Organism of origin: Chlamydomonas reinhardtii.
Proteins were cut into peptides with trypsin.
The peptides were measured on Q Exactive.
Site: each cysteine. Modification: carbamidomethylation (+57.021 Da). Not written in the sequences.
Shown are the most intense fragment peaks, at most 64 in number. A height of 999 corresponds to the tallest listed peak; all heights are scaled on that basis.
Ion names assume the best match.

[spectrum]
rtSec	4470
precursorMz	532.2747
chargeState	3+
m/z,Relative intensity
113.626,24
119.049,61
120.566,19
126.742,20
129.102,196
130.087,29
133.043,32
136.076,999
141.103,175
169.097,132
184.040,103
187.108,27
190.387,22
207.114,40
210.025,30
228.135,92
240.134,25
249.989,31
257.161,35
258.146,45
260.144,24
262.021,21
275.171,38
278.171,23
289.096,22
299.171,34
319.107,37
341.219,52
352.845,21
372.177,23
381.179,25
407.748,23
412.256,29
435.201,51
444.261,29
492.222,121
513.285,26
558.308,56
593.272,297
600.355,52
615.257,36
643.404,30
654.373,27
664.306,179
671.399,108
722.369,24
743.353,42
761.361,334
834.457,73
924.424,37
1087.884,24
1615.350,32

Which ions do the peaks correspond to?
136.076	Y immonium
761.361	y7
593.272	y5
129.102	y1-18
664.306	y6
141.103	int(PA-28)
169.097	int(PA)
492.222	y4
671.399	b6
228.135	int(LN)
834.457	b7
600.355	b5
341.219	int(LNI)
435.201	y3
258.146	y2-17
743.353	y7-18
275.171	y2
319.107	int(TGC)
924.424	y8
615.257	int(PATGCQ)
257.161	y2-18
299.171	int(NIA)
133.043	C(cam) immonium
412.256	int(LNIA)
130.087	y1-17
654.373	b6-17
381.179	y7^2
260.144	b2
372.177	y7-18^2
289.096	int(CQ)

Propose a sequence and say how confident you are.
MKLNIAYPATGCQK
P(correct): 99%
Other contenders: none